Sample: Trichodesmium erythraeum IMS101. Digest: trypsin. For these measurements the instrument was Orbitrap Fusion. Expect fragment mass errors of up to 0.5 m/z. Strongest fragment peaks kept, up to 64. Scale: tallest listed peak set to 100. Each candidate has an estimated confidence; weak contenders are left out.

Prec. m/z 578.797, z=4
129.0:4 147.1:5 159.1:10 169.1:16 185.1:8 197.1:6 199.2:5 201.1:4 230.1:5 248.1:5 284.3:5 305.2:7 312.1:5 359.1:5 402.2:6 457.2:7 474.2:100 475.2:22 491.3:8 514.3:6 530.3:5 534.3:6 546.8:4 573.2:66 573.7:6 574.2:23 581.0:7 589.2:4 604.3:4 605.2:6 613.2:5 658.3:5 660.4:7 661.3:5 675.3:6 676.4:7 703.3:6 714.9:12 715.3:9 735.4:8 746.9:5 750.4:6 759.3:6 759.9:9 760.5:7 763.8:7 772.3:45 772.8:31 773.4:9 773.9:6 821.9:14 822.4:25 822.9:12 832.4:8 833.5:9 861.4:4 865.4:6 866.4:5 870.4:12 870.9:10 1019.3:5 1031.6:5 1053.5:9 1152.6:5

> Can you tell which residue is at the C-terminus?
K, lysine.

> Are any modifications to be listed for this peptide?
No modifications to list.

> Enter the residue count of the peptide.
A total of 20 residues.

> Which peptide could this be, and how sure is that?
1) RSDDVPVDIERPTPPFWGTK (confident)

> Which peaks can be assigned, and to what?
147.1: y1
159.1: imm. W
230.1: y2-H2O
248.1: y2
305.2: y3
359.1: b3
457.2: b4-NH3
474.2: b4
475.2: b4 iso1
491.3: y4
573.2: b5
658.3: y11++
714.9: y12++
735.4: y6
772.3: y13++
822.4: y14++
832.4: y7
870.4: y15++

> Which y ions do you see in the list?
y1, y2, y3, y4, y6, y7, y11, y12, y13, y14 and y15.

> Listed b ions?
b3, b4 and b5.

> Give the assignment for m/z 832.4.
m/z 832.4, ion y7, the last 7 residues (PPFWGTK), charge 1+.